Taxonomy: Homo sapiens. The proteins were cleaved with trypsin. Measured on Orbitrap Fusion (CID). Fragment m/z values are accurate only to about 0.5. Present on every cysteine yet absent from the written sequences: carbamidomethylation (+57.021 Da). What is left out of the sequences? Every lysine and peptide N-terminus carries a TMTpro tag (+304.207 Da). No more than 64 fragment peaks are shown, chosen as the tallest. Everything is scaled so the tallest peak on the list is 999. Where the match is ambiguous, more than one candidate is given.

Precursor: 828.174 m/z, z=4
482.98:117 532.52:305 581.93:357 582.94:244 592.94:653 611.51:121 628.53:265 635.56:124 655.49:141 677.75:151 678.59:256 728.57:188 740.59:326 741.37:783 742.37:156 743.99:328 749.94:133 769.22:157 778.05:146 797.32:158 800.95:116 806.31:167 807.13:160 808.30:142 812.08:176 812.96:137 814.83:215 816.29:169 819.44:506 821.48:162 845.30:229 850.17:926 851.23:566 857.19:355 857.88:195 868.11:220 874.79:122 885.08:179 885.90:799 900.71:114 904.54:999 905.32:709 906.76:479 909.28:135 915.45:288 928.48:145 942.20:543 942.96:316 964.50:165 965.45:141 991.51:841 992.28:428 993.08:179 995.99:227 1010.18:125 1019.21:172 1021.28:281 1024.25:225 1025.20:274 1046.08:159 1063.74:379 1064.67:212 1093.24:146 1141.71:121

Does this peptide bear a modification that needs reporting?
No modification to report.

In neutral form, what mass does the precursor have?
Neutral mass: 3308.667 Da; formula: (m/z − 1.00728) × 4.

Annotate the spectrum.
y6²⁺ = 592.94 | y9²⁺ +TVA = 728.57 | y11²⁺ +GW = 850.17 | y12²⁺ +L = 906.76 | y13²⁺ +A = 942.20 | y15²⁺ +GT = 1021.28 | y17²⁺ +GS = 1093.24 | y21³⁺ = 857.19 | b4 = 741.37 | b13²⁺ = 749.94 | b14²⁺ +L = 806.31 | b19²⁺ = 1063.74 | y7²⁺ or y13³⁺ = 628.53 | b4 M+1 = 742.37

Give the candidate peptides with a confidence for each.
YDSAPATDGSGTALGWTVAWKNNYR, firm